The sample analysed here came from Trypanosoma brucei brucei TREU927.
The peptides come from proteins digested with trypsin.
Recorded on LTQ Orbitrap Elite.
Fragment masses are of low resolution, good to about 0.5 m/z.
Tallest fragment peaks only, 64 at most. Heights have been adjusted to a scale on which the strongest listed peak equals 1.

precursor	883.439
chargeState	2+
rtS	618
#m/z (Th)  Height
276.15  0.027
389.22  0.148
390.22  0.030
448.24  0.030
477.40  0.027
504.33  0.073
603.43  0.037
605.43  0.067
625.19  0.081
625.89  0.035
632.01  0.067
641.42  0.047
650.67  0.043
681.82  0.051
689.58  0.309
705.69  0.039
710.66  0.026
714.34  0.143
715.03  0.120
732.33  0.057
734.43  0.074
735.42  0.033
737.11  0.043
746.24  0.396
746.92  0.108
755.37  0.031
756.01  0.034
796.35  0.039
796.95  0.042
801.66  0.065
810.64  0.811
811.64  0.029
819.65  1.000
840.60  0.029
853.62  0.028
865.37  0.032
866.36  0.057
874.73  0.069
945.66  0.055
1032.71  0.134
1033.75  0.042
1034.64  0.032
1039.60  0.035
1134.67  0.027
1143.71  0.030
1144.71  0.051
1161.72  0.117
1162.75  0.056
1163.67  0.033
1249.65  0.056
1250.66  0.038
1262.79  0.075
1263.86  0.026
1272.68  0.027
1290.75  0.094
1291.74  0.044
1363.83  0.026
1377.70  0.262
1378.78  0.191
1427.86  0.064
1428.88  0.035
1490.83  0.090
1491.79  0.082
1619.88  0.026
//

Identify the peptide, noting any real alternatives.
GAPLHEESGREVDIEK, probability 99%

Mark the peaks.
819.65 y14(2+) | 810.64 b15(2+) or y14-H2O(2+) | 746.24 b14(2+) | 689.58 b13(2+) | 1377.70 b13 | 1378.78 b13 iso1 | 389.22 y3 | 714.34 y12(2+) or y6-H2O | 1032.71 y9 | 1161.72 y10 | 1290.75 y11 | 1490.83 b14 | 1491.79 b14 iso1 | 1262.79 b12 | 734.43 b7 | 504.33 y4 | 874.73 precursor-H2O(2+) | 605.43 b6 | 1427.86 y12 | 1162.75 y10 iso1 | 945.66 y8 | 1144.71 y10-NH3 | 1291.74 y11 iso1 | 1033.75 y9 iso1 | 603.43 y5 | 1428.88 y12 iso1 | 1163.67 b11 | 735.42 b7 iso1 | 1034.64 b10 | 1143.71 y10-H2O | 390.22 y3 iso1 | 276.15 y2 | 1272.68 y11-H2O | 1263.86 b12 iso1

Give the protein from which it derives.
Uncharacterized protein (Tb06.2N9.850, Q584W3), residues 74 to 89.

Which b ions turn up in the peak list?
b6, b7, b10, b11, b12, b13 and b14.

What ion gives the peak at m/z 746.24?
The identity of the m/z 746.24 peak is b14(2+): the first 14 residues (GAPLHEESGREVDI), charge 2+.

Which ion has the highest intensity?
Identity of m/z 819.65: y14(2+) - the last 14 residues (PLHEESGREVDIEK), charge 2+.